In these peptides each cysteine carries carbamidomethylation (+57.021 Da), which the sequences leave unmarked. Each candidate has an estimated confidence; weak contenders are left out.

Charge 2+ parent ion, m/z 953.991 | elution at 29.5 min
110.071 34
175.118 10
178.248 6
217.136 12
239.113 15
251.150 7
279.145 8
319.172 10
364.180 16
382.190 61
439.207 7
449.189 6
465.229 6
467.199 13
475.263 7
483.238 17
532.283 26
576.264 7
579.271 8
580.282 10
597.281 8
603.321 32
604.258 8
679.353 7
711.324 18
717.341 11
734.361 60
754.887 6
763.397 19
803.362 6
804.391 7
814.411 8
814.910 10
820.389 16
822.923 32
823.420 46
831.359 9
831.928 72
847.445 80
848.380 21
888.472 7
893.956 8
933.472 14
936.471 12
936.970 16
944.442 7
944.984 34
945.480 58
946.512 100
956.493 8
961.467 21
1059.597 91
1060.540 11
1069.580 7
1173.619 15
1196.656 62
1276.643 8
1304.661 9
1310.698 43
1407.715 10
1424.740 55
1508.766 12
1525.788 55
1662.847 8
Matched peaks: 175.118 y1 +R, 319.172 y3 +GS, 475.263 y5 +GV, 532.283 y6 +G, 603.321 y7 +A, 734.361 y8 +M, 847.445 y9 +I, 946.512 y10 +V, 1059.597 y11 +L, 1196.656 y12 +H, 1310.698 y13 +N, 1424.740 y14 +N, 1525.788 y15 +T, 763.397 y15^2, 1662.847 y16 +H, 831.928 y16^2, 888.472 y17^2 +I, 382.190 b3 +MIH, 483.238 b4 +T, 597.281 b5 +N, 711.324 b6 +N, 848.380 b7 +H, 961.467 b8 +L, 1060.540 b9 +V, 1173.619 b10 +I, 1304.661 b11 +M, 823.420 b16^2, 717.341 y8-NH3, 1407.715 y14-NH3, 1508.766 y15-NH3, 754.887 y15-NH3^2, 822.923 y16-H2O^2, 364.180 b3-H2O, 465.229 b4-H2O, 579.271 b5-H2O, 831.359 b7-NH3, 944.442 b8-NH3, 679.353 b12-H2O^2, 814.411 b16-H2O^2, 814.910 b16-NH3^2, 217.136 a2, 820.389 a7, 933.472 a8, 944.984 precursor-H2O^2, 945.480 precursor-NH3^2, 239.113 int. HT, 251.150 int. IH, 467.199 int. HTNN, 110.071 imm(H)
Possible identities:
#1 MIHTNNHLVIMAGGVGSR (0.99)
PTMs: none
Molecular formula: C80H135N27O23S2
Theoretical neutral mass: 1905.9666 Da
Backbone bonds with an ion: 16 of 17
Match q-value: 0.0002
Residues the ladder does not order: G14-V15

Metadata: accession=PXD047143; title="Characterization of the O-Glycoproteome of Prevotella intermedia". The sample under study is from Prevotella intermedia ATCC 25611 = DSM 20706. The sample: strain: ATCC 25611. Enzyme: trypsin. How were the spectra acquired? On Orbitrap Fusion Lumos, using HCD.